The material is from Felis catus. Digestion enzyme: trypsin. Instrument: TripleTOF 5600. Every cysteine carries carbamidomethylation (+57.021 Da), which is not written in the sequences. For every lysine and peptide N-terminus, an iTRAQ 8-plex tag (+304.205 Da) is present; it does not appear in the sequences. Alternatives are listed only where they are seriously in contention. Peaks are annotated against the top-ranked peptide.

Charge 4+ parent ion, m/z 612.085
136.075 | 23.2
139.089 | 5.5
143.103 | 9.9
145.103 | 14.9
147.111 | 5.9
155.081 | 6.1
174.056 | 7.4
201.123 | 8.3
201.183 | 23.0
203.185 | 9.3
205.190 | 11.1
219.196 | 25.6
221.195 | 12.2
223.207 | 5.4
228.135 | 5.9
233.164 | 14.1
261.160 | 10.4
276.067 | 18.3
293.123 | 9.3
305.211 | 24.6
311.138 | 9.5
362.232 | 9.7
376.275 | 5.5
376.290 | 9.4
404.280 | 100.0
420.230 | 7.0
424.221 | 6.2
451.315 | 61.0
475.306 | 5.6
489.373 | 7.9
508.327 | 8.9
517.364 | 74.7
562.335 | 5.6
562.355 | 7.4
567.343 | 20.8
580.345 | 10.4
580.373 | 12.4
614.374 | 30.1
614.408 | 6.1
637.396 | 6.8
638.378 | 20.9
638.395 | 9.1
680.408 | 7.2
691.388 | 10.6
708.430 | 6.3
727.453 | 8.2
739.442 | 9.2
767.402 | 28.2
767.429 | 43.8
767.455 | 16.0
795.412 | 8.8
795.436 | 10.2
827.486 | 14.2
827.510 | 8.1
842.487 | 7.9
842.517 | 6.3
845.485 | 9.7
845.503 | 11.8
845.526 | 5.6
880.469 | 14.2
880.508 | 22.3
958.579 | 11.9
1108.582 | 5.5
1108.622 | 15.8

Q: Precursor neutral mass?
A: 2444.311 Da, where the mass equals 4 times (m/z − 1.00728).

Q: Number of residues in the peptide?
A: Its length is 16 residues.

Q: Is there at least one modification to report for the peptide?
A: Nope.

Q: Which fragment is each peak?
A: tag ion at 305.211, a1+ at 376.290, b1+ at 404.280, y4++ at 420.230, y1+ at 451.315, a2+ at 489.373, b2+ at 517.364, y2-H2O+ at 562.355, b3+ at 614.408, y3-NH3+ at 691.388, y3+ at 708.430, b6-H2O+ at 827.486, b6+ at 845.503, b7+ at 958.579

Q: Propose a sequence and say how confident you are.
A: VLPGSSILFLCDMQEK
Reliability: 99%
Competing matches: none in contention

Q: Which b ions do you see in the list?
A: b1, b2, b3, b6 and b7.

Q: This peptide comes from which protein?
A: Isochorismatase domain containing 2 (A0ABI7ZZQ1), residues 11 to 26 (not unique: other genes encoding it, 3).